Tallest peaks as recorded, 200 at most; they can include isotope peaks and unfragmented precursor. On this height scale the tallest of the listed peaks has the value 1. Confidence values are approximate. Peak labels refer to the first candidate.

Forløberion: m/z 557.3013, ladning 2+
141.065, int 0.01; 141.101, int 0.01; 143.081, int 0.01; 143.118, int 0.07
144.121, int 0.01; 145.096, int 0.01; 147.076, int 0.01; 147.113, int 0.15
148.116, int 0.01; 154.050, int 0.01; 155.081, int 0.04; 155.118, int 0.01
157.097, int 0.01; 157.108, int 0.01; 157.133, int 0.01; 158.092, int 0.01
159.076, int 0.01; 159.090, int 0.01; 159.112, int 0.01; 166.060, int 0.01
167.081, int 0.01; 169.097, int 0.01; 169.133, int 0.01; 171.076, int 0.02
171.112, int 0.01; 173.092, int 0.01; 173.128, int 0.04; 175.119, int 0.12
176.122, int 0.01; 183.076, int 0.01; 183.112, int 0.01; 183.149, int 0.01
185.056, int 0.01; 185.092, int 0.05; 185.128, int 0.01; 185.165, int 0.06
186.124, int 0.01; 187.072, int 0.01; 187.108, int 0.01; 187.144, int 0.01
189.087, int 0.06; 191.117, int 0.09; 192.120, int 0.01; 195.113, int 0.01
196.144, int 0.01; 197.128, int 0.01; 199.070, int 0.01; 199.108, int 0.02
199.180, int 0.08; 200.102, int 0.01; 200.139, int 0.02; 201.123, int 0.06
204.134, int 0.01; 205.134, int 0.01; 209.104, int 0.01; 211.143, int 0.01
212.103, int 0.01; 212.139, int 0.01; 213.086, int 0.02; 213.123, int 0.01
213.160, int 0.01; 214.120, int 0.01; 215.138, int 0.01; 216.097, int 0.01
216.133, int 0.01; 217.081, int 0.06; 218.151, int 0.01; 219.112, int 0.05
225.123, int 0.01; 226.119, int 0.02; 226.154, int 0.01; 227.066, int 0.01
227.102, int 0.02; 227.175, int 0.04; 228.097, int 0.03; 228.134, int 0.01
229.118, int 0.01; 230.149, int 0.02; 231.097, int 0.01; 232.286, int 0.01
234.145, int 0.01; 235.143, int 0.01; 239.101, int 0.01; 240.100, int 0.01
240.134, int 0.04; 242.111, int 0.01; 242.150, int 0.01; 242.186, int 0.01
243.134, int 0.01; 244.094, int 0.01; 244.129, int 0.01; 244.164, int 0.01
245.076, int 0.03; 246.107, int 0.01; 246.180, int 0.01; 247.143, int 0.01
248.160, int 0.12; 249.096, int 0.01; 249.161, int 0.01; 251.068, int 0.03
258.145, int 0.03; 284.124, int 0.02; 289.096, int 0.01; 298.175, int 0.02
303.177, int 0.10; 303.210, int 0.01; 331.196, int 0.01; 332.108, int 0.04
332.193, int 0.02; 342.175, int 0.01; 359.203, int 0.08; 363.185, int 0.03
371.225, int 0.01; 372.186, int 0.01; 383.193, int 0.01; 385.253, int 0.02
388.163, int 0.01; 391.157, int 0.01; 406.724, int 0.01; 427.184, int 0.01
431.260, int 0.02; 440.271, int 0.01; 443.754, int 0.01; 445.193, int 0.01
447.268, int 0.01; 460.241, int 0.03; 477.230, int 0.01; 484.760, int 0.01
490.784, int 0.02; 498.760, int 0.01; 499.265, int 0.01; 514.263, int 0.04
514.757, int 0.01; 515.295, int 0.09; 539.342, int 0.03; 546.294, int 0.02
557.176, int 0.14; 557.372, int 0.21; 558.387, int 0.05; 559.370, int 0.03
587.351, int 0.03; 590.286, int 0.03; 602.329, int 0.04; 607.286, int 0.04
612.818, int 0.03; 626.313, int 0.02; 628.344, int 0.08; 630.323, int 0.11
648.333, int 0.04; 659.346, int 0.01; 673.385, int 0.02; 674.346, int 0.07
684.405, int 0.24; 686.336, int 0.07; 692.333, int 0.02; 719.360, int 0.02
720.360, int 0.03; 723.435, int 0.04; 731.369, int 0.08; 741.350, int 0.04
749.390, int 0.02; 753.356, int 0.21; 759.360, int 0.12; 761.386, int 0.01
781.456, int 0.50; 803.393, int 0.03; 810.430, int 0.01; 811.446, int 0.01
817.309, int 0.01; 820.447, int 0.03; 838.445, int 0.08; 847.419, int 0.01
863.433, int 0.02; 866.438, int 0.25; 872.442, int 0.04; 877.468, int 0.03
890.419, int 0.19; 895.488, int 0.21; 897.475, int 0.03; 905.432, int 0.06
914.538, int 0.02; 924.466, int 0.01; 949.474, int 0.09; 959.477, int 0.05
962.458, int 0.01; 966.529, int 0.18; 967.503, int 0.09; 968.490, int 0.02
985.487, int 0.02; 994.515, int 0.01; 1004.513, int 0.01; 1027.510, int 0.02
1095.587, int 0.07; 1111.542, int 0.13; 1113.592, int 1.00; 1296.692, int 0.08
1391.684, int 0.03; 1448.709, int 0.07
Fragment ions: y1 147.113, y2 248.160, y6 723.435, y8 895.488, y9 966.529, b2 219.112, b4 391.157, b6 590.286, b7 753.356, b8 866.438, y2-H2O 230.149, y7-H2O 820.447, y8-H2O 877.468, b9-H2O 949.474, a2 191.117, a8 838.445, precursor 1113.592, int AGD 244.094, int GDK(+14.02)G 372.186, y1+i 148.116, a2+i 192.120, y2+i 249.161
Possible sequences:
- FAGDK(+14.02)GYLTK - 0.85
PTMs: methylation on K5; Formula: C52H80N12O15; Calculated monoisotopic mass: 1112.5866 Da; Matched intensity: 33%; Protein match: Protein S100-A10 (S100A10, P60903); Precursor neutral mass: 1112.588 Da; Residues whose order the peaks leave open: G3-D4, K5-G6

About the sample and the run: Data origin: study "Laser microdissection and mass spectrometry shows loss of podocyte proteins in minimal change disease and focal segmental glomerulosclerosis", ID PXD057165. The analysed material came from Homo sapiens. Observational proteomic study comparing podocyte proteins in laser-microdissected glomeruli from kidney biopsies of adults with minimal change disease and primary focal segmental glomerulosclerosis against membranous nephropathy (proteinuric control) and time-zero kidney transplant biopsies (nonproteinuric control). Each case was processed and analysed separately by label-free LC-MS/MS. Experimental condition: material: kidney glomeruli (laser-microdissected, FFPE biopsy); clinical group: membranous nephropathy. Peptides were produced with trypsin as the protease. The experiment used Q Exactive as its mass spectrometer.